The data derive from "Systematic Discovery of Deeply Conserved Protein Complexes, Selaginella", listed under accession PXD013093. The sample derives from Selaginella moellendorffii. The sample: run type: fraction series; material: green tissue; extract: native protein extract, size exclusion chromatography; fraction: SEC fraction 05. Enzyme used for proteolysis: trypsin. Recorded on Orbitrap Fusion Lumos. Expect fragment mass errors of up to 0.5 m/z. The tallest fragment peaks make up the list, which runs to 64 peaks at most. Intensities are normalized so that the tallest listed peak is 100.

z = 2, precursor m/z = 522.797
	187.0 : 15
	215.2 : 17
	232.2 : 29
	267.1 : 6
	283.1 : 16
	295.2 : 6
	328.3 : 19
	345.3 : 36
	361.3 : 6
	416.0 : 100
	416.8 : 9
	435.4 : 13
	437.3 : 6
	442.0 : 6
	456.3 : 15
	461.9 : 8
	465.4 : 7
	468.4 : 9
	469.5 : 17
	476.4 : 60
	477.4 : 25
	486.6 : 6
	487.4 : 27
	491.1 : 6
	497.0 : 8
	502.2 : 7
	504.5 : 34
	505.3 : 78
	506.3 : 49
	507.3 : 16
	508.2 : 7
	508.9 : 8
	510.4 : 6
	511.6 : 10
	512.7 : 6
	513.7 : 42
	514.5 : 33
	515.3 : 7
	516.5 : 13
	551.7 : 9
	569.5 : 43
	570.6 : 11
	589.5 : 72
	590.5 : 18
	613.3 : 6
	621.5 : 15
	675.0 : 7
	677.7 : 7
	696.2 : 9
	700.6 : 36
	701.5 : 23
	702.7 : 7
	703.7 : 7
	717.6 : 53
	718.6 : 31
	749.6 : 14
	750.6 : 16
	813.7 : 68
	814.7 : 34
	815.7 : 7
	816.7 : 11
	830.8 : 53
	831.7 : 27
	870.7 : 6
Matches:
1. DVLQLMLGR: very strong
PTMs: none | Formula: C45H81N13O13S | Bonds covered: 8 of 8 | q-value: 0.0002 | Residues the ladder does not order: none
Ions assigned: y2 +GR (232.2), y3 +L (345.3), y4 +M (476.4), y5 +L (589.5), y6 +Q (717.6), y7 +L (830.8), y7(2+) (416.0), y8(2+) +V (465.4), b2 +DV (215.2), b3 +L (328.3), b4 +Q (456.3), b5 +L (569.5), b6 +M (700.6), b7 +L (813.7), b8 +G (870.7), precursor-H2O(2+) (513.7), y4 iso1 (477.4), b5 iso1 (570.6), y5 iso1 (590.5), y6 iso1 (718.6), b7 iso1 (814.7), y7 iso1 (831.7)